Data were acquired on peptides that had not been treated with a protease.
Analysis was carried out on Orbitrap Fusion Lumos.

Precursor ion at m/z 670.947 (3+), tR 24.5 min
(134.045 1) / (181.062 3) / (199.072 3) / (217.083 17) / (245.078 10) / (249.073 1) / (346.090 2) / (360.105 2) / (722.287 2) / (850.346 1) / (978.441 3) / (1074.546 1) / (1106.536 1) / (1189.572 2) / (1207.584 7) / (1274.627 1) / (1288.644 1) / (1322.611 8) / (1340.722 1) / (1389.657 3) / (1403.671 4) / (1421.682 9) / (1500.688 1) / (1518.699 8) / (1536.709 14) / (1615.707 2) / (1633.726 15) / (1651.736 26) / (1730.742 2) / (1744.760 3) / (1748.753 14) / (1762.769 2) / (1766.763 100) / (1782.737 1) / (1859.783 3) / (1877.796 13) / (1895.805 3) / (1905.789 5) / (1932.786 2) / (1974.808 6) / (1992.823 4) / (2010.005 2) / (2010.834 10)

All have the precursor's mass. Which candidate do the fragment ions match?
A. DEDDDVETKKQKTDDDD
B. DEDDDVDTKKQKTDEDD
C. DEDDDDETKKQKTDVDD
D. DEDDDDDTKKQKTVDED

Choice B, DEDDDVDTKKQKTDEDD.

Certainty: 0.99
What each peak is:
y15 1766.76
y14 1651.74
a2 217.08
b14 1633.73
y15-H2O 1748.75
y13 1536.71
b16 1877.80
prec 2010.83
b2 245.08
y12 1421.68
b13 1518.70
y11 1322.61
y10 1207.58
y12-H2O 1403.67
b16-H2O 1859.78
b15-H2O 1744.76
y8 978.44
y16 1895.81
b3 360.11
b15 1762.77
b14-H2O 1615.71
y10-H2O 1189.57
internal DDD 346.09
y6 722.29
y7 850.35
y9 1106.54
b13-H2O 1500.69
y1 134.05
y2 249.07